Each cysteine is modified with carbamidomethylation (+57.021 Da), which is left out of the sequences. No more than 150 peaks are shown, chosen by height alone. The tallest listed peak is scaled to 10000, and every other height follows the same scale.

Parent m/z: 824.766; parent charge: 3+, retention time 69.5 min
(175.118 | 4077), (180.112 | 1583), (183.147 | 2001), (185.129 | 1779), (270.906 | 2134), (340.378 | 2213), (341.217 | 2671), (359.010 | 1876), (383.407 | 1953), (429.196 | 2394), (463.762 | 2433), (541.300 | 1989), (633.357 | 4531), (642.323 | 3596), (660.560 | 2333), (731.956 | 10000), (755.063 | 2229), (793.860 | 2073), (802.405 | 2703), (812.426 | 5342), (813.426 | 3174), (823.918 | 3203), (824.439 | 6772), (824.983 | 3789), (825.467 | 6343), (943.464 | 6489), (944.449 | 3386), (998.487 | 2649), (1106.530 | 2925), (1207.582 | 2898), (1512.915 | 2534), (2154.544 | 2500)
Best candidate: LRDAADVAMYTPGSHAGLSVSILK (60%)
Neutral mass: 2471.276 Da
Peak annotations: 633.357: y13 2+ | 642.323: b6 | 812.426: b8 | 813.426: b8 iso1 | 943.464: b9 | 998.487: b20-NH3 2+ | 1106.530: b10 | 1207.582: b11

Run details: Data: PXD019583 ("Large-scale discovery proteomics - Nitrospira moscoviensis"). The sample was taken from Nitrospira moscoviensis. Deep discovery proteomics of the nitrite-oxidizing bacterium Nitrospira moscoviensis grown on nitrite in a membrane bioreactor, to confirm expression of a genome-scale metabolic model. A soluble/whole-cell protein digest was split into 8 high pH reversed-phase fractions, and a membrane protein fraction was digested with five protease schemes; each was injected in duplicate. The sample: run type: fraction series; strain: M-1; genome: NZ_CP011801.1; material: cells; medium: NOB mineral salts medium with nitrite; setting: membrane bioreactor, steady state; extract: soluble protein fraction, high pH reversed-phase fractionated; fraction: high pH fraction 6. The proteins had been digested by trypsin. Data acquired on Q Exactive.